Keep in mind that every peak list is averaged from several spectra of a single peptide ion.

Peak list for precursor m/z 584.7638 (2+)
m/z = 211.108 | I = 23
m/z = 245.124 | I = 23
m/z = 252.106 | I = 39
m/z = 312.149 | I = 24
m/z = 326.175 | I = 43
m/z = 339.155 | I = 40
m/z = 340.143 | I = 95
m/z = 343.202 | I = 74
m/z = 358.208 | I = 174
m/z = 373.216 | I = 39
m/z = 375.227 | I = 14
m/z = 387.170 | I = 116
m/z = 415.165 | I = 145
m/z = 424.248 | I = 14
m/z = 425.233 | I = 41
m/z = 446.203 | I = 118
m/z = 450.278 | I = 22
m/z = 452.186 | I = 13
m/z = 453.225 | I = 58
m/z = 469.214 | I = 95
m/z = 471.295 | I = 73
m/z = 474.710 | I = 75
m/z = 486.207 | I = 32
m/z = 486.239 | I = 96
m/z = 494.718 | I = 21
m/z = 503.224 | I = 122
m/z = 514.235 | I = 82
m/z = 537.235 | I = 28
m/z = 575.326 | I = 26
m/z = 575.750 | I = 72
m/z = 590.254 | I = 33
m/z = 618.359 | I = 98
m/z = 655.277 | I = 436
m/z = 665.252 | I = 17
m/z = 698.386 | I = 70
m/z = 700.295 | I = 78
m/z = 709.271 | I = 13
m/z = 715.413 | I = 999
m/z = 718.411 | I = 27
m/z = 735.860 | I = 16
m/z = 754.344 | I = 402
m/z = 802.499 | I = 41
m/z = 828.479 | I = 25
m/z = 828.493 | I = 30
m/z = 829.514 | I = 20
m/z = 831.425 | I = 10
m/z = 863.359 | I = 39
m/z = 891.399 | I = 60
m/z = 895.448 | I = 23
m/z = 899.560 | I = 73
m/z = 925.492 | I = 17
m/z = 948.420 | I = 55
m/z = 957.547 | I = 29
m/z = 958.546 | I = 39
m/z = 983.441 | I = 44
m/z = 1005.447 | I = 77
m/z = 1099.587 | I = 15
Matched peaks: y3 +YMR 469.214, y5 +AD 655.277, y6 +V 754.344, y7 +H 891.399, y7++ 446.203, y8 +G 948.420, y8++ 474.710, y9 +G 1005.447, y9++ 503.224, b4 415.165, b5 +V 514.235, b7 +AD 700.295, b8 +Y 863.359, y3-NH3 452.186, a4 387.170, a5 486.239, prec-H2O++ 575.750, int. GGH 252.106
Rank 1: YGGHVADYMR (prob. 99%)
PTMs: none
Elemental formula: C51H73N15O15S
Calculated mass: 1167.5131 Da
Matched intensity: 46%
Bond coverage: 7 of 9
Order not fixed by the main ion series: A6-D7, M9-R10

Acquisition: The sample comes from Zea mays. Ion dissociation was performed by CID.